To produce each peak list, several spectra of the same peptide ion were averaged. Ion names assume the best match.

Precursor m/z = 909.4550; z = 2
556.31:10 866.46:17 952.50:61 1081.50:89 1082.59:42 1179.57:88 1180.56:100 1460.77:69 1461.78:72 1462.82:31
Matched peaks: 952.50 [y8], 1179.57 [y10 +VQ], 1460.77 [y13 +PAL], 866.46 [b8], 1081.50 [b10 +SQ], 1082.59 [b10+i], 1461.78 [y13+i]
Rank 1: DELPALVQSQFNVSDR
Confidence: fairly confident, 90%
Modifications: none | Intensity explained: 76% | Bond coverage: 4 of 15 | Order taken from the database: D1-L3, P4-L6, V7-Q8, S9-Q10, F11-R16

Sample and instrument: The sample is from Escherichia coli. Fragmentation | HCD. Expect fragment mass errors of up to 0.5 m/z.